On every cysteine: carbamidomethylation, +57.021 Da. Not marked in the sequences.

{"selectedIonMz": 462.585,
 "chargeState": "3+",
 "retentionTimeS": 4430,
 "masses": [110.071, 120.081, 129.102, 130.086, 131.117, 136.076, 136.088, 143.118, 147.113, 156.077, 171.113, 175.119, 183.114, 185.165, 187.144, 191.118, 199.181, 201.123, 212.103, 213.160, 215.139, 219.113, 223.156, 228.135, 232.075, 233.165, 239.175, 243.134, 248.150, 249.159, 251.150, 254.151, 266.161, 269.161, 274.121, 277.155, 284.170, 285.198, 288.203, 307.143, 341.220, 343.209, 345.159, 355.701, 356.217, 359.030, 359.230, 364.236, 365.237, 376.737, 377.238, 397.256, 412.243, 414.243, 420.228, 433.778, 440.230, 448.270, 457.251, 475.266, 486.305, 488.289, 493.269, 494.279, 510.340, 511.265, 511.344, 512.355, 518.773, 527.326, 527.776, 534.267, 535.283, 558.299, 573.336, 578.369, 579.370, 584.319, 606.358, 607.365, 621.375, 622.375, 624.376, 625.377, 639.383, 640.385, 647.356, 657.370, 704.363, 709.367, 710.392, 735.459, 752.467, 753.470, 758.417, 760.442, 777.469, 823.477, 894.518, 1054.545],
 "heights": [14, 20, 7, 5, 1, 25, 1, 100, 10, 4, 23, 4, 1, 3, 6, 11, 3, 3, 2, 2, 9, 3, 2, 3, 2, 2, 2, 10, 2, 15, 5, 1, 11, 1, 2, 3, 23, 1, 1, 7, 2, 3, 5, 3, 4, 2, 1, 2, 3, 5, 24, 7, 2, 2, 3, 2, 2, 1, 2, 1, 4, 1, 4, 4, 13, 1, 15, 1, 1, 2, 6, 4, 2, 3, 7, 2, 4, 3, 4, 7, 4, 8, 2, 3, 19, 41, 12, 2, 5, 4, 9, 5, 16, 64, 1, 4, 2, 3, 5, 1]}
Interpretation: AFICAIHSPTLR
Confidence: 90%
Also possible: none
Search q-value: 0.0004; Precursor neutral mass: 1384.733 Da; Peptide ends: one end was not made by the enzyme; Stretches of unproven order: A1-F2, P9-T10
Fragment assignments:
120.081  F immonium
110.071  H immonium
191.118  a2
710.392  y6
573.336  y5
527.776  y9++
894.518  y8
175.119  y1
486.305  y4
219.113  b2
355.701  y6++
584.319  y10++
823.477  y7
412.243  y7++
518.773  y9-H2O++
288.203  y2
1054.545  y9

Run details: Proteolytic enzyme: trypsin. How were the ions fragmented? By HCD.